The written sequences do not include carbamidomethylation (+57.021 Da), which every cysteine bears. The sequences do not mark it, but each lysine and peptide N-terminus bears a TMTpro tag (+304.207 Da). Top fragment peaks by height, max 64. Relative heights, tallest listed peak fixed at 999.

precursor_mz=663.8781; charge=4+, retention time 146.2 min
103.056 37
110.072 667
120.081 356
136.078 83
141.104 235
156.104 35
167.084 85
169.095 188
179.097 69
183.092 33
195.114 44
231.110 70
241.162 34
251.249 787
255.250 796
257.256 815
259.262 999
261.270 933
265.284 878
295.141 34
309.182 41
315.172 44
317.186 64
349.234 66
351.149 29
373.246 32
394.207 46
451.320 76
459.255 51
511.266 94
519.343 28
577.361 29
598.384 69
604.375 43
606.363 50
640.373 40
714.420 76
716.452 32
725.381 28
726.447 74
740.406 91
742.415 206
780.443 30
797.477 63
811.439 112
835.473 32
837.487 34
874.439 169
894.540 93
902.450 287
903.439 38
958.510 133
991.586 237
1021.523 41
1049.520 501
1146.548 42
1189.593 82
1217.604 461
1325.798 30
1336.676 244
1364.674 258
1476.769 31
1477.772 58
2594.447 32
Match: VNSHCFPAFLAIPPAQFK
Certainty: 90%
Lower-ranked matches: none found
Mods: only the fixed ones | Molecular formula: C113[13C]14H192N26[15N]4O29S | Matched intensity: 34% | Backbone bonds with an ion: 13 of 17 | Observed mass: 2651.483 Da | Stretches of unproven order: V1-H4, A11-I12
Peaks accounted for: 110.072 immonium H; 120.081 immonium F; 394.207 internal PPAQ; 451.320 y1+; 577.361 a3+; 598.384 y2+; 714.420 a4+; 725.381 b4-NH3+; 726.447 y3+; 742.415 b4+; 780.443 y4-NH3+; 797.477 y4+; 894.540 y5+; 902.450 b5+; 991.586 y6+; 1021.523 a6+; 1049.520 b6+; 1146.548 b7+; 1217.604 b8+; 1336.676 a9+; 1364.674 b9+; 1477.772 b10+

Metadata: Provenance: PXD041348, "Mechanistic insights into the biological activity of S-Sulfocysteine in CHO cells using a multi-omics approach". Derived from Cricetulus griseus. The sample: run type: fraction series; strain: CHO-K1 GS; material: cells; extract: tryptic peptides, high pH reversed-phase fraction; fraction: fraction 4. Proteins were digested with trypsin. Instrument: timsTOF Pro.